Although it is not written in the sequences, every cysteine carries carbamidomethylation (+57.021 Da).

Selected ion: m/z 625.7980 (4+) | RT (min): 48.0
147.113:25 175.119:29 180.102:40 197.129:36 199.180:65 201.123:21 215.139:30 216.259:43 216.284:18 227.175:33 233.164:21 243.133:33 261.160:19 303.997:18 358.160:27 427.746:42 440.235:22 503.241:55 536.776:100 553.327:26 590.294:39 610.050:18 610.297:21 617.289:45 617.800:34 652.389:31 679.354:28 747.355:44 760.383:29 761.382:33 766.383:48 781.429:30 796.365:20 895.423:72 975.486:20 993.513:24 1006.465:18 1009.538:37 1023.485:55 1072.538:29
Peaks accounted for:
175.12 → y1
975.49 → y9
1072.54 → y10
536.78 → y10^2
796.37 → y21^3
Hits: {"LMENM[Oxidation]RNDIASHPPVEGSYAPR": "speculative", "LM[Oxidation]ENMRNDIASHPPVEGSYAPR": "speculative"}
Positional isomers that this scan does not fully resolve.

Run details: Organism of origin: Bos taurus. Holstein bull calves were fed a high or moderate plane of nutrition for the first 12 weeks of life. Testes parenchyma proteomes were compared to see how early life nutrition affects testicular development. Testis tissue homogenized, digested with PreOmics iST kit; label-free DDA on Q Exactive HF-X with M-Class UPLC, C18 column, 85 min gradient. Sample conditions: material: testes parenchyma. Protease for the digest: trypsin. The peptide ions were fragmented by HCD.